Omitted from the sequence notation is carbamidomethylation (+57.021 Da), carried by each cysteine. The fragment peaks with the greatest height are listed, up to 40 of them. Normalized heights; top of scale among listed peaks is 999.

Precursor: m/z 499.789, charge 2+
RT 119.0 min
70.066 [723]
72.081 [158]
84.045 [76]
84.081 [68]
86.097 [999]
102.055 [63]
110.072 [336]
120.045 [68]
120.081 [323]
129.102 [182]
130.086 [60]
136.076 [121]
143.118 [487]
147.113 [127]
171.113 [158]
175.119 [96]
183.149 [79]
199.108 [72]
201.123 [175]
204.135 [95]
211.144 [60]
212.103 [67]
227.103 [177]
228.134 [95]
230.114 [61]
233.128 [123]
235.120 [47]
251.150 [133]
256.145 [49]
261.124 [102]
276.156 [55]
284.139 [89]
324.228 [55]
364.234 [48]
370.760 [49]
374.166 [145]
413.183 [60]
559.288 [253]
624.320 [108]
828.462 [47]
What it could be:
#1 GLGLVPWEK (confident)
Mods: none
Chemical formula: C48H75N11O12
Calculated mass: 997.5597 Da
Explained intensity: 60%
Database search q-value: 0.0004
Protein's organism: Caenorhabditis elegans
Order not fixed by the main ion series: G1-L2, L4-V5, P6-W7
Peak identities:
m/z 86.097: Imm-L/I
m/z 70.066: Imm-P
m/z 143.118: a2
m/z 559.288: y4
m/z 129.102: y1-18
m/z 72.081: Imm-V
m/z 171.113: b2
m/z 147.113: y1
m/z 228.134: b3
m/z 284.139: int(PW)
m/z 84.045: Imm-E-18
m/z 84.081: Imm-K-17
m/z 102.055: Imm-E
m/z 130.086: y1-17
m/z 413.183: int(PWE)
m/z 276.156: y2
m/z 256.145: int(PW-28)
m/z 828.462: y7

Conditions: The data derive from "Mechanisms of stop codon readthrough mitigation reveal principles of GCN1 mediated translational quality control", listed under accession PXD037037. The study's record names Caenorhabditis elegans and Homo sapiens. The protein sample was treated with trypsin for digestion. Acquisition details: instrument Q Exactive HF, fragmentation HCD.